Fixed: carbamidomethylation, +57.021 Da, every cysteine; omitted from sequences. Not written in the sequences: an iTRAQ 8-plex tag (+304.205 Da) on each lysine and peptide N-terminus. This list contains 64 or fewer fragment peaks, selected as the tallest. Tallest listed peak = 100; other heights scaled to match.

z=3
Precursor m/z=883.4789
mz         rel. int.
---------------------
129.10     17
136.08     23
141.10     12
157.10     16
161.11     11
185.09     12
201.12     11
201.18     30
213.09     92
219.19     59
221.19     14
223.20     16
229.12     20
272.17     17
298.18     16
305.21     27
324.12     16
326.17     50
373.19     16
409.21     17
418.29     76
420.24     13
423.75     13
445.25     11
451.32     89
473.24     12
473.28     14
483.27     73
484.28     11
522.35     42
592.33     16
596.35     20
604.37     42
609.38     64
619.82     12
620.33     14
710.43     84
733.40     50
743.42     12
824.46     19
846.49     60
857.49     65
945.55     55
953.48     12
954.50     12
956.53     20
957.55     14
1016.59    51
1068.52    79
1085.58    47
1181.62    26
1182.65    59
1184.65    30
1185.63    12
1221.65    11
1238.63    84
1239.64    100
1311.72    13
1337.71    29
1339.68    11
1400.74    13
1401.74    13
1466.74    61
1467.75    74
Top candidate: LWGYEN(+0.98)LGVEPDIFTSAK
Conf.: very strong, 98%
Chemical formula: C109[13C]14H186N26[15N]2O36
Calculated monoisotopic mass: 2647.3995 Da
Explained intensity: 58%
Backbone bonds with an ion: 12 of 17
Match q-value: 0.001
Protein's organism: Phaeodactylum tricornutum
Observed mass: 2647.415 Da
Fragment matches:
  129.10 int(GV-CO)
  136.08 imm Y
  157.10 int(GV)
  185.09 int(PD-CO)
  201.12 int(N(+0.98)L-CO)
  213.09 int(PD)
  229.12 int(N(+0.98)L)
  326.17 int(VEP)
  418.29 b1
  420.24 y5-H2O^2
  451.32 y1
  473.24 int(PDIF)
  522.35 y2
  604.37 b2
  609.38 y3
  710.43 y4
  824.46 b4
  857.49 y5
  1068.52 b6
  1182.65 y8
  1238.63 b8
  1239.64 b8 13C
  1337.71 b9
  1466.74 b10
  1467.75 b10 13C

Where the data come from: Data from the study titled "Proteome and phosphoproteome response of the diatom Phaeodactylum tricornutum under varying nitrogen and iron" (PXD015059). The sample comes from Phaeodactylum tricornutum. For digestion, trypsin was used. The instrument used was LTQ Orbitrap Velos.